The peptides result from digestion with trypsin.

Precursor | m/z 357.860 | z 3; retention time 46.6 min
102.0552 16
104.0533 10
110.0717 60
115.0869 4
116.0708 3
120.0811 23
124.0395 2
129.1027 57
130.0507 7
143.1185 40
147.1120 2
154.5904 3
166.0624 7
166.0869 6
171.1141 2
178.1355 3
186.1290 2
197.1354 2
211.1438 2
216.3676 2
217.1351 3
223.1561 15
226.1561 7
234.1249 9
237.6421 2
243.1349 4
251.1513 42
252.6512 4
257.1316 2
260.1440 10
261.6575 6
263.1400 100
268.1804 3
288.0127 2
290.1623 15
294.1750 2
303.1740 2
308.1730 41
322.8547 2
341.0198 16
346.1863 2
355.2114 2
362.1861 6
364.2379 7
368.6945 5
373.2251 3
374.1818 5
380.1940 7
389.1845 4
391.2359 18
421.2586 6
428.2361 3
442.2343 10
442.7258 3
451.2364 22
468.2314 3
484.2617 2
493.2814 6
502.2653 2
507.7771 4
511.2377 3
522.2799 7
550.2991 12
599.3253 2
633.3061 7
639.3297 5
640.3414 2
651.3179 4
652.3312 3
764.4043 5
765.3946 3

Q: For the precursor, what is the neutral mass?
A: Applying (m/z − 1.00728) × 3 yields 1070.558 Da.

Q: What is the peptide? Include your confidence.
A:
1. GLHLEMKPF (secure, 99%)

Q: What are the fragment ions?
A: 102.0552 is E immonium; 104.0533 is M immonium; 110.0717 is H immonium; 120.0811 is F immonium; 143.1185 is a2; 154.5904 is b3^2; 166.0869 is y1; 171.1141 is b2; 223.1561 is internal LH-28; 226.1561 is internal KP; 243.1349 is internal LE; 251.1513 is internal LH; 260.1440 is internal MK; 263.1400 is y2; 290.1623 is b3-18; 308.1730 is b3; 362.1861 is internal HLE-18; 364.2379 is internal LHL; 373.2251 is y3-18; 380.1940 is internal HLE; 389.1845 is internal EMK; 391.2359 is y3; 421.2586 is b4; 442.2343 is y7-18^2; 442.7258 is y7-17^2; 451.2364 is y7^2; 493.2814 is internal LHLE; 507.7771 is y8^2; 511.2377 is internal HLEM; 522.2799 is y4; 550.2991 is b5; 633.3061 is y5-18; 651.3179 is y5; 764.4043 is y6

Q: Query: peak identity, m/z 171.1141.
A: Assignment for m/z 171.1141: b2, i.e. the first 2 residues (GL), charge 1+.

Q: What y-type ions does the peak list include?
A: y1, y2, y3, y4, y5, y6, y7 and y8.

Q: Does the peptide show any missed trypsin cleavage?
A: Zero missed sites.